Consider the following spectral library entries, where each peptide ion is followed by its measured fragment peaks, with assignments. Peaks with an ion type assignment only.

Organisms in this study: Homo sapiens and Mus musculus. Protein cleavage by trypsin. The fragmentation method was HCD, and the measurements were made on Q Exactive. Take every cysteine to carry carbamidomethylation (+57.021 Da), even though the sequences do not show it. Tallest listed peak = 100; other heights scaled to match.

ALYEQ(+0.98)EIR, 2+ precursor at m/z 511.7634
[
84.045/18.1 <immonium E-H2O>
86.097/89.9 <immonium L/I>
102.056/8.2 <immonium E>
112.088/1.1 <immonium R-NH3>
136.076/100.0 <immonium Y>
157.134/99.1 <a2>
158.093/3.1 <y1-NH3>
175.120/17.2 <y1>
185.129/29.0 <b2>
231.098/1.1 <int(EQ(+0.98)-CO)>
241.081/4.9 <int(EQ(+0.98)-H2O)>
249.160/7.5 <int(LY-CO)>
259.093/3.5 <int(EQ(+0.98))>
265.118/15.5 <int(YE-CO)>
271.177/1.4 <y2-NH3>
277.156/1.3 <int(LY)>
288.204/19.3 <y2>
293.113/11.1 <int(YE)>
370.126/1.6 <int(EQ(+0.98)E-H2O)>
388.135/1.2 <int(EQ(+0.98)E)>
410.696/1.3 <y6-H2O 2+>
417.247/11.7 <y3>
419.703/4.5 <y6 2+>
528.277/1.6 <y4-H2O>
546.289/33.4 <y4>
551.199/1.3 <int(YEQ(+0.98)E)>
657.324/5.9 <y5-H2O>
675.332/41.5 <y5>
838.396/77.5 <y6>
951.475/1.6 <y7>
]
Est. probability: 0.99

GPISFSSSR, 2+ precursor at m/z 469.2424
[
70.066/41.9 <immonium P>
86.097/56.2 <immonium L/I>
112.088/1.4 <immonium R-NH3>
120.081/11.8 <immonium F>
127.087/54.7 <a2>
155.082/100.0 <b2>
158.093/5.0 <y1-NH3>
173.129/2.9 <int(IS-CO)>
175.120/12.1 <y1>
183.113/1.1 <int(IS-H2O)>
183.150/10.6 <int(PI-CO)>
201.124/3.0 <int(IS)>
211.144/5.2 <int(PI)>
240.171/10.4 <a3>
245.125/1.2 <y2-NH3>
250.156/3.3 <b3-H2O>
268.166/5.4 <b3>
327.202/2.2 <a4>
332.158/1.2 <y3-NH3>
337.188/2.7 <b4-H2O>
349.184/3.4 <y3>
355.199/3.7 <b4>
419.189/1.2 <y4-NH3>
436.215/18.1 <y4>
460.234/1.0 <parent-H2O 2+>
566.259/1.1 <y5-NH3>
583.285/24.1 <y5>
652.306/4.5 <y6-H2O>
670.317/80.5 <y6>
783.401/18.7 <y7>
]
Est. probability: 0.99

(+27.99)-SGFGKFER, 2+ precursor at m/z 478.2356
[
84.081/6.1 <immonium K-NH3>
112.087/3.1 <immonium R-NH3>
120.081/100.0 <immonium F>
155.045/4.7 <b2-H2O>
158.091/1.2 <y1-NH3>
173.056/1.1 <b2>
175.119/21.7 <y1>
186.123/14.2 <int(GK)>
281.652/2.6 <y4-NH3 2+>
290.165/3.5 <y4 2+>
292.129/7.7 <a3>
304.161/6.6 <y2>
318.676/17.0 <y5 2+>
320.123/8.7 <b3>
377.147/1.8 <b4>
392.210/16.9 <y6 2+>
420.722/5.3 <y7 2+>
434.203/1.2 <y3-NH3>
451.229/35.6 <y3>
469.229/11.1 <parent-H2O 2+>
579.324/13.3 <y4>
619.316/3.6 <y5-NH3>
636.345/56.7 <y5>
652.304/2.4 <b6>
781.349/2.6 <b7>
783.407/2.9 <y6>
]
Est. probability: 0.85